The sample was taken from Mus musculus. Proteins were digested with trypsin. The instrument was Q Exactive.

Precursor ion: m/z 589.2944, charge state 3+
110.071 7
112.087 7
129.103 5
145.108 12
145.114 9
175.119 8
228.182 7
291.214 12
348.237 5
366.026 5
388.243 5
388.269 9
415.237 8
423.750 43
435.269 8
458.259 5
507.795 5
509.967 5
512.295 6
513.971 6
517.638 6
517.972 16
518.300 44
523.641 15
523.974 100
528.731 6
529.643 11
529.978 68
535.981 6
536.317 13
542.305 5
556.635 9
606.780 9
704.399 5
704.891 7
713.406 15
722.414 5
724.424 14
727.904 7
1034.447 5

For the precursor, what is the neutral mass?
The value is 1764.861 Da, the product of (m/z − 1.00728) and 3.

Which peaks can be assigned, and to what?
y1 +K[iTRAQ4plex] at 291.214, y2 +G at 348.237, y3 +S at 435.269, y4 +T at 536.317, y7²⁺ +PGR at 423.750, b2 +[iTRAQ4plex]-SR at 388.243, y7-NH3²⁺ at 415.237, y8-H3PO4²⁺ at 458.259, y9-H3PO4²⁺ at 507.795, b9-H2O²⁺ at 606.780, precursor-H3PO4³⁺ at 556.635, Imm-R-NH3 at 112.087, cleaved tag at 145.108

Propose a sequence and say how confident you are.
[iTRAQ4plex]-SRVS[Phospho]VS[Phospho]PGRTSGK[iTRAQ4plex] (confidence 90%); alternatively [iTRAQ4plex]-S[Phospho]RVSVS[Phospho]PGRTSGK[iTRAQ4plex] (confidence 10%)